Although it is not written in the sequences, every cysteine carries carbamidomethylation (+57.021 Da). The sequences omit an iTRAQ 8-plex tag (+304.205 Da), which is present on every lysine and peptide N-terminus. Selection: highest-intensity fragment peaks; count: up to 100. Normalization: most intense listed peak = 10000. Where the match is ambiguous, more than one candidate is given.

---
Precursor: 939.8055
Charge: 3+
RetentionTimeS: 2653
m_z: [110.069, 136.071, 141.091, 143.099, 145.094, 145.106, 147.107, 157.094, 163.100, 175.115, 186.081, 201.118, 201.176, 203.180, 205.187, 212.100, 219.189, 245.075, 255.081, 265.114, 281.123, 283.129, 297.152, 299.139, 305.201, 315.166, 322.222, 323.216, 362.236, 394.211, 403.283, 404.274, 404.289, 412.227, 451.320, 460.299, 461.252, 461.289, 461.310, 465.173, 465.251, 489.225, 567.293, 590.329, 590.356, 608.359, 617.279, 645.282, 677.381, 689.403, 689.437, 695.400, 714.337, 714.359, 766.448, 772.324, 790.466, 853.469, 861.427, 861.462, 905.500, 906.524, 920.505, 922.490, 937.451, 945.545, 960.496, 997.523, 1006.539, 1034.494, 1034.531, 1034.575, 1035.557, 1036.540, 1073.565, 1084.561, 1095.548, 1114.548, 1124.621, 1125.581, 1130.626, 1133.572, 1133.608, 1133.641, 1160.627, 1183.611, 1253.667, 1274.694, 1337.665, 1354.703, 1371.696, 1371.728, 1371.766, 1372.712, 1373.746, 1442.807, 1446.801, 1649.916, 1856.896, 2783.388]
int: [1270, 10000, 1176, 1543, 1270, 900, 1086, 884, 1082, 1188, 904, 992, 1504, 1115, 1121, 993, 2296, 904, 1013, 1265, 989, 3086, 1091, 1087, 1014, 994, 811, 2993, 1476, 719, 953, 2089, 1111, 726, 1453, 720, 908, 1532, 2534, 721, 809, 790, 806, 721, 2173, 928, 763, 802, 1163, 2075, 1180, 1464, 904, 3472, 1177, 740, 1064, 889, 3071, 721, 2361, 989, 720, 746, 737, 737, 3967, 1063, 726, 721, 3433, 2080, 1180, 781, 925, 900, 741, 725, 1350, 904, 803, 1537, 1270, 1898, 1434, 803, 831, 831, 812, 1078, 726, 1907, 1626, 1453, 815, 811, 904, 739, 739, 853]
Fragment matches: y6 at 714.36 | y7 at 861.43 | y8 at 960.50 | y9 at 1073.57 | y10 at 1160.63 | y12 at 1371.70 | y20^2 at 1114.55 | b1 at 362.24 | b2 at 461.31 | b3 at 590.36 | b4 at 689.40 | b5 at 790.47 | b6 at 905.50 | b7 at 1034.53 | b8 at 1133.61 | b11 at 1446.80 | y12-NH3 at 1354.70 | a7 at 1006.54 | PNS internal at 299.14 | NSI internal at 315.17
Putative peptide: GVEVTDEVIEAPNSIVFPQAENR (prob. 99%)
Modifications: only the fixed ones
Formula: C116[13C]7H197N32[15N]O42
Theoretical neutral mass: 2816.4499 Da
Intensity explained: 27%
Cleavages seen: 14 of 22
Taxon: Arachis hypogaea
Neutral mass: 2816.395 Da
Residues the ladder does not order: I9-A11, P12-N13, P18-R23

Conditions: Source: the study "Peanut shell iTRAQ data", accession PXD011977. The origin of the sample is Arachis hypogaea. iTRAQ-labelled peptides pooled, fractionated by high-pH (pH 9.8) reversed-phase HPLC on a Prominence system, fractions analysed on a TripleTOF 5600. Conditions of this sample: run type: fraction series; material: shell; extract: high-pH reversed-phase peptide fraction; itraq channels: mixed treatment conditions. Proteins were subjected to digestion with trypsin. The spectra were recorded on TripleTOF 5600.